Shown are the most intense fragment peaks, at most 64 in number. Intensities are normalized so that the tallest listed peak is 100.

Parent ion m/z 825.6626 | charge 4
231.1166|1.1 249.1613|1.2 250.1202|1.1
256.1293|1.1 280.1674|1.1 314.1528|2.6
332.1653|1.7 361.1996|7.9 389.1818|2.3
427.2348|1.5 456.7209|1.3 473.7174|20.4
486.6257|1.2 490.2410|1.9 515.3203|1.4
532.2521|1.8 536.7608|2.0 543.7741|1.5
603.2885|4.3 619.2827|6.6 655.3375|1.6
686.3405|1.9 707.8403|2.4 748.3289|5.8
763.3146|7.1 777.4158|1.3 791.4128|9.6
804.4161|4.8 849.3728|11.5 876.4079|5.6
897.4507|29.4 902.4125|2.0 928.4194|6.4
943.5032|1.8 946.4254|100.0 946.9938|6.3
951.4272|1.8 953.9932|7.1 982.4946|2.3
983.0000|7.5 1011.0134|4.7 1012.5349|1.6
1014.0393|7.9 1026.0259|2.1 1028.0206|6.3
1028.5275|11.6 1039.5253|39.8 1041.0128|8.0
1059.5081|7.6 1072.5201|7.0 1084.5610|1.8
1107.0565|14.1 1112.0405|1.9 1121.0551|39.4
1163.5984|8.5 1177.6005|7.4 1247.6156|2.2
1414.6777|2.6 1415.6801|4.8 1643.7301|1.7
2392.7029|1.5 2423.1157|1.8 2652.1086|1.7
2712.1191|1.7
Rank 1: ADFREPNAQVSRPIPDIGGGYIPTEEEWR
ID confidence: 99%
Mods: none
Precursor error: +6.2 ppm
Intensity explained: 67%
Bond coverage: 14 of 28
Species: Mus musculus
Precursor neutral mass: 3298.621 Da
Residues the ladder does not order: A1-R4, P6-R12, P13-I14, P15-D16, W28-R29
Marked peaks:
y2: 361.1996
y5: 748.3289
y6: 849.3728
y7: 946.4254
y7 2+: 473.7174
y8: 1059.5081
b4: 490.2410
b5: 619.2827
b12 2+: 686.3405
b14 2+: 791.4128
b16 2+: 897.4507
b17 2+: 953.9932
b18 2+: 982.4946
b18 3+: 655.3375
b19 2+: 1011.0134
b20 2+: 1039.5253
b21 2+: 1121.0551
b22 2+: 1177.6005
y7-H2O: 928.4194
b21-H2O 2+: 1112.0405
Looks chimeric with: VMTIPYQPMPASSPVIC[+57.0215]AGGQDR (3+, m/z 825.74): b2 231.1166, b3 332.1653, y6 603.2885, y7 763.3146, y10 1072.5201, y14 1414.6777

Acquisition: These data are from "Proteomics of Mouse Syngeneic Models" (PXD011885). The sample was taken from Mus musculus. Sample conditions: strain: RENCA; tumor type: renal cancer; extract: membrane-enriched fraction. Peptides were generated by digestion with trypsin. Which instrument and fragmentation? Q Exactive and HCD.